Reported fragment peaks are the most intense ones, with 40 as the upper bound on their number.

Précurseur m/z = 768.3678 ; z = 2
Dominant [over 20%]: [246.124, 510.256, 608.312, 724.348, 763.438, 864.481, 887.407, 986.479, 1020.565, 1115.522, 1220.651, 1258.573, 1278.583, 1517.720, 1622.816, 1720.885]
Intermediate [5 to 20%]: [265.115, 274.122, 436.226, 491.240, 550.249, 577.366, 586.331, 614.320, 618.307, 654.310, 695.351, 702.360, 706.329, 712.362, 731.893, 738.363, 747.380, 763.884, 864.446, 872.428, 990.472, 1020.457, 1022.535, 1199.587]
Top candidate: TGVYEVYDVFSEK, 99%
Formula: C71H102N14O24
Error: +1.2 ppm
Share of listed intensity explained: 36%
Bonds covered: 6 of 12
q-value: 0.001
Precursor neutral mass: 1534.721 Da
Residues the ladder does not order: T1-V3, D8-V9, F10-K13
What each peak is: 510.256 y_4 | 724.348 y_6 | 887.407 y_7 | 986.479 y_8 | 1115.522 y_9 | 1278.583 y_10 | 550.249 b_5

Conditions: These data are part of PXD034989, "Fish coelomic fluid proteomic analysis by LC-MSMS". Digestion: trypsin. Spectrometer: timsTOF Pro.